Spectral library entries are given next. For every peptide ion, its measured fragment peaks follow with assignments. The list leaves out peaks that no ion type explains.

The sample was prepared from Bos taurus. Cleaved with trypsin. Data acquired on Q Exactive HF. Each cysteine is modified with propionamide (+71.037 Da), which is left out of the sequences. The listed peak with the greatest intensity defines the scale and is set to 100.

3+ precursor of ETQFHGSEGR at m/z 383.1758
84.045	64	imm(E-H2O)
101.071	40	imm(Q)
102.055	34	a1
110.072	72	imm(H)
112.086	14	imm(R-NH3)
120.080	12	imm(F)
158.092	21	y1-NH3
175.118	23	y1
213.086	24	b2-H2O
232.140	36	y2
285.135	28	int(FH)
321.651	83	y6^2
361.181	12	y3
395.185	32	y7^2
450.208	15	y8-H2O^2
450.701	100	y8-NH3^2
505.236	87	y5
642.293	20	y6
Estimated probability: 0.99

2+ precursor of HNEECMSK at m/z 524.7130
84.081	16	imm(K-NH3)
104.053	8	imm(M)
110.072	100	imm(H)
129.102	23	y1-H2O
130.087	10	y1-NH3
147.113	21	y1
216.135	8	y2-H2O
234.145	19	y2
235.083	5	b2-NH3
252.110	18	b2
510.193	6	b4
515.705	7	precursor-H2O^2
516.202	8	precursor-NH3^2
539.232	5	y4
668.276	5	y5
684.237	11	b5
797.311	9	y6
911.355	17	y7
Estimated probability: 0.99

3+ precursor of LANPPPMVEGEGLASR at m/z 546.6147
157.133	27	a2
175.119	42	y1
185.128	26	b2
262.151	25	y2
333.186	41	y3
423.206	28	int(PPPM)
446.271	24	y4
493.272	16	b5
503.295	88	y5
621.808	28	y12^2
632.331	24	y6
670.335	21	y13^2
689.357	100	y7
704.342	38	b7-NH3
721.367	27	b7
800.384	22	y8-H2O
818.398	69	y8
917.465	26	y9
Estimated probability: 0.99

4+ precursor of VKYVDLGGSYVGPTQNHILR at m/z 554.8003
175.119	19	y1
288.204	15	y2
378.165	7	int(YVD)
401.284	10	y3
432.247	13	y7-H2O^2
441.242	20	y7^2
489.778	33	y8^2
509.282	11	y9-H2O^2
509.782	18	y9-NH3^2
518.287	100	y9^2
538.343	11	y4
567.820	26	y10^2
605.326	10	b5
652.385	20	y5
780.436	16	y6
881.494	19	y7
901.470	9	b9-H2O
919.473	9	b9
978.544	7	y8
1035.561	24	y9
Estimated probability: 0.99

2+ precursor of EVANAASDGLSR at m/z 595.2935
84.045	22	imm(E-H2O)
86.097	100	imm(L/I)
102.055	14	a1
175.119	32	y1
186.087	32	int(AN)
201.123	66	a2
211.108	15	b2-H2O
229.118	22	b2
432.259	16	y4
467.226	27	b5-H2O
586.290	15	precursor-H2O^2
634.315	44	y6
705.349	54	y7
776.388	22	y8
Estimated probability: 0.99